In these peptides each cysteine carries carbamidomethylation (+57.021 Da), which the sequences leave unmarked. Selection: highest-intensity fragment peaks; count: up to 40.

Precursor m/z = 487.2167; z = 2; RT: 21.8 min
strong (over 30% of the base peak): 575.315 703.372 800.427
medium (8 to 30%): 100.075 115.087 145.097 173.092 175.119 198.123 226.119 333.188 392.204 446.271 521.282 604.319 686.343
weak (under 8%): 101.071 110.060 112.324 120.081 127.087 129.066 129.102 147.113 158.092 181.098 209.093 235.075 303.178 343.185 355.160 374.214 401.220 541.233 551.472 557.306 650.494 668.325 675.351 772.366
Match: M[Oxidation]SAM[Oxidation]FAQR
How sure: good
PTMs: oxidation on M1 and oxidation on M4; Elemental formula: C39H64N12O13S2; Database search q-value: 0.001; Residues whose order the peaks leave open: M1-S2
Identified fragments:
175.12  y1
303.18  y2
374.21  y3
521.28  y4
668.33  y5
235.08  b2
158.09  y1-17
604.32  y5-64
101.07  imm(Q)
120.08  imm(F)
Probably co-isolated: ATPQELSAR/2 at m/z 486.76, with b2 173.09, y3 333.19, y4 446.27, y5 575.32, y6 703.37, y7 800.43

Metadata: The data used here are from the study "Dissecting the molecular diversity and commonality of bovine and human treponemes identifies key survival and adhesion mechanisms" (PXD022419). Sample details: organism: Treponema pedis; material: cell pellet. Proteolytic enzyme: trypsin. Instrument for these spectra: Q Exactive.